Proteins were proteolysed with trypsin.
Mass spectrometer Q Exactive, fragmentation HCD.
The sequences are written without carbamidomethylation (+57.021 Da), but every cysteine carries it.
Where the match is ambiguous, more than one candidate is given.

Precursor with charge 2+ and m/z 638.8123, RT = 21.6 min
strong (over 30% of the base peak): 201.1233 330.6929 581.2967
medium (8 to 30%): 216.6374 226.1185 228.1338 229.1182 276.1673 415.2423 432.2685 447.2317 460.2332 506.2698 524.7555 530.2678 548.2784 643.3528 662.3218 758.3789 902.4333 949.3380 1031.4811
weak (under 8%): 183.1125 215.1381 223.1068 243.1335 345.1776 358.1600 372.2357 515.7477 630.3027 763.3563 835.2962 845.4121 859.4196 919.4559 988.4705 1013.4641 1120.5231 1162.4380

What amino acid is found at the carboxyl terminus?
R, that is, arginine.

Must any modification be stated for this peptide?
None.

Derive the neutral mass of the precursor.
A neutral mass of 1275.610 Da follows from (m/z − 1.00728) × 2.

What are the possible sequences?
DLEGSDIDTRR (0.99)

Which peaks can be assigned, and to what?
{"y3": 432.2685, "y5++": 330.6929, "y8": 919.4559, "y8++": 460.2332, "y9++": 524.7555, "y10++": 581.2967, "b2": 229.1182, "b3": 358.1600, "y3-NH3": 415.2423, "y4-NH3": 530.2678, "y5-NH3": 643.3528, "y6-NH3": 758.3789, "y7-NH3": 845.4121, "y8-NH3": 902.4333, "y9-NH3": 1031.4811, "y9-H2O++": 515.7477, "a2": 201.1233, "prec-NH3++": 630.3027, "internal LE-CO": 215.1381, "internal LE": 243.1335}

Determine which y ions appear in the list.
y3, y5, y8, y9 and y10.

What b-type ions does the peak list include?
b2 and b3.